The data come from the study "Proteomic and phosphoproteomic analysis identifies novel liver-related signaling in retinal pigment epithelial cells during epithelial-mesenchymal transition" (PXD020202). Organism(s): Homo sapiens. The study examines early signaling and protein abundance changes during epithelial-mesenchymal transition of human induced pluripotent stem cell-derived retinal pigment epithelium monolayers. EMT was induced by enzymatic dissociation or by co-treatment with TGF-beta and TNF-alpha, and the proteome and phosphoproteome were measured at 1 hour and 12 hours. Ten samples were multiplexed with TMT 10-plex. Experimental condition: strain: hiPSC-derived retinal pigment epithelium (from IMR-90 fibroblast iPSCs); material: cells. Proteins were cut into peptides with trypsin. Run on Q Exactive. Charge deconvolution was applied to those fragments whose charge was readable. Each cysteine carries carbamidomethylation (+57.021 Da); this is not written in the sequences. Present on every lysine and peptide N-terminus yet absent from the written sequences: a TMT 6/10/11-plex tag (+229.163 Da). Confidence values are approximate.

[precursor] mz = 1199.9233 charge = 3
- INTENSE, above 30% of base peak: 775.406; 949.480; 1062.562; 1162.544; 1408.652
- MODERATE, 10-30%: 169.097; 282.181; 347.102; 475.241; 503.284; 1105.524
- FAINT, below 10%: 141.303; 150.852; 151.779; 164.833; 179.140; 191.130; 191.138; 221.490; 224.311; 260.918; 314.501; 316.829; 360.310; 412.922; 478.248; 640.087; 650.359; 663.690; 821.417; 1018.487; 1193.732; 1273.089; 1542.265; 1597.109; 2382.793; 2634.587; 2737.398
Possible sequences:
1. CLFGNQICGEPAILLYDELGSGADASATQAAR, probability 90%
PTMs: only the fixed ones
Matched intensity: 74%
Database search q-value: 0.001
Protein match: Sortilin-related receptor (SORL1, Q92673)
Location: 2101-2132
Species: Homo sapiens
Residues the ladder does not order: C1-L2, G4-N5, C8-E10, P11-L19, G22-D24, A25-R32
Ion assignments: 775.406 is y8, 1018.487 is y11, 1105.524 is y12, 1162.544 is y13, 503.284 is b2, 650.359 is b3, 821.417 is b5, 949.480 is b6, 1062.562 is b7, 1408.652 is b10, 169.097 is internal PA, 282.181 is internal PAI, 347.102 is internal CGE